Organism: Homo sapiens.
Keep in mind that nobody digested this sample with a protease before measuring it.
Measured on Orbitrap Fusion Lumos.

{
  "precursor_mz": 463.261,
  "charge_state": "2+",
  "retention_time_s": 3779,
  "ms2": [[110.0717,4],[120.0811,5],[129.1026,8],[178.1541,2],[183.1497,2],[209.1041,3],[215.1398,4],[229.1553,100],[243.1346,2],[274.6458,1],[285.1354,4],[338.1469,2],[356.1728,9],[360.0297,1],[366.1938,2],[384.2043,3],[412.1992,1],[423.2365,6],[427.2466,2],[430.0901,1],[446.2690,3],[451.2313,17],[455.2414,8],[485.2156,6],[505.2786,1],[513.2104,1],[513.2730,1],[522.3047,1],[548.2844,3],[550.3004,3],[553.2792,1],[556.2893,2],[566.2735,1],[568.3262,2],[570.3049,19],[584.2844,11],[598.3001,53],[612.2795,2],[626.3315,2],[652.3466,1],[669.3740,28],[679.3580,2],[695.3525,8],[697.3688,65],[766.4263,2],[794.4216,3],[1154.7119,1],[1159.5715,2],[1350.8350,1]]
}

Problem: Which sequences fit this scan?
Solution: LEAHFVPL
Posterior probability: 0.99
Close rivals: none close

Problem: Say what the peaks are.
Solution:
mz,ion
229.1553,y2
243.1346,b2
451.2313,b4
598.3001,b5
697.3688,b6
794.4216,b7
679.3580,b6-H2O
215.1398,a2
423.2365,a4
570.3049,a5
669.3740,a6
766.4263,a7
209.1041,int(AH)
285.1354,int(HF)
338.1469,int(EAH)
356.1728,int(AHF)
384.2043,int(HFV)
455.2414,int(AHFV)
485.2156,int(EAHF)
110.0717,imm(H)
120.0811,imm(F)

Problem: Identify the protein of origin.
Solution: Serine/threonine-protein phosphatase 2A 65 kDa regulatory subunit A alpha isoform (PPP2R1A, P30153), residues 124 to 131.